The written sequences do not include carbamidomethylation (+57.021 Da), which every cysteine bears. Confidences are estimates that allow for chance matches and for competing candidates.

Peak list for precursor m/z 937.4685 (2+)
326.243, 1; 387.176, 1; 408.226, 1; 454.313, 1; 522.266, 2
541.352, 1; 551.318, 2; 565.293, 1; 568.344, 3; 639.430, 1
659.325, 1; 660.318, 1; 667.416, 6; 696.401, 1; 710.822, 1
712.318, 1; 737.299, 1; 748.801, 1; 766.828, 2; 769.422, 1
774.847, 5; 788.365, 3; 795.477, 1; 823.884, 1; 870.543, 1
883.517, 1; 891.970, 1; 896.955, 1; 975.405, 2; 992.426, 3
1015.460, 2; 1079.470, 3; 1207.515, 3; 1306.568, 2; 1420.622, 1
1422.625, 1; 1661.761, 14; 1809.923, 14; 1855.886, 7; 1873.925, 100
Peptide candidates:
1. VLLQNVQSGM[Oxidation]EHNFNK, high
Mods: oxidation on M10
Chemical formula: C80H128N24O26S
Precursor error: +3.8 ppm
Bonds covered: 11 of 15
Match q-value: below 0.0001
Neutral mass: 1872.922 Da
Identified fragments:
mz,ion
408.226,y3
522.266,y4
659.325,y5
788.365,y6
992.426,y8
1079.470,y9
1207.515,y10
1306.568,y11
1420.622,y12
710.822,y12^2+
774.847,y13^2+
1661.761,y14
326.243,b3
568.344,b5
667.416,b6
795.477,b7
975.405,y8-NH3
1015.460,y9-CH4SO
551.318,b5-NH3
1873.925,parent

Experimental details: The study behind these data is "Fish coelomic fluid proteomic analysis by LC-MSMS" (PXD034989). Cleaved with trypsin. The instrument was timsTOF Pro.